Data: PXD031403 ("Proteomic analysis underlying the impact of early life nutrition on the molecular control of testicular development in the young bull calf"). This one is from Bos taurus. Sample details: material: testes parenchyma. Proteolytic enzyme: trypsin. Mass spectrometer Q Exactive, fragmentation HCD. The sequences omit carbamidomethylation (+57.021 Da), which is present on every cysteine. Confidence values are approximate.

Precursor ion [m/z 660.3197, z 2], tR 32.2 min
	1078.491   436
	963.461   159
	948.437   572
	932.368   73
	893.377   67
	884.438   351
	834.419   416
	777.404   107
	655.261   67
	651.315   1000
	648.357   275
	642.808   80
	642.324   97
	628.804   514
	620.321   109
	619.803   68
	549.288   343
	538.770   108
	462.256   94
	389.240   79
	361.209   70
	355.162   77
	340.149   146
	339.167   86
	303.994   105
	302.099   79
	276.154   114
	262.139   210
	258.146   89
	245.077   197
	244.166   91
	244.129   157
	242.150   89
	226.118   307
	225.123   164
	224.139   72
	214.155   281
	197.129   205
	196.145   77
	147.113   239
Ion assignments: 147.113 y_1 | 262.139 y_2 | 361.209 y_3 | 462.256 y_4 | 549.288 y_5 | 648.357 y_6 | 777.404 y_7 | 834.419 y_8 | 963.461 y_9 | 1078.491 y_10 | 242.150 b_2 | 244.129 y_2-H2O | 224.139 b_2-H2O | 225.123 b_2-NH3 | 339.167 b_3-H2O | 340.149 b_3-NH3 | 655.261 b_6-NH3 | 214.155 a_2 | 651.315 p-H2O++ | 245.077 internal-DE | 302.099 internal-DEG
Leading candidate: QLDEGEVSTVDK, confident, 99%
Modifications: none
Error: -0.3 ppm
Share of listed intensity explained: 60%
Bond coverage: 10 of 11
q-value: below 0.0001
Protein match: Prolyl 4-hydroxylase subunit alpha-1 (P4HA1, Q1RMU3)
Position in protein: 193-204
Protein's organism: Bos taurus
Precursor neutral mass: 1318.625 Da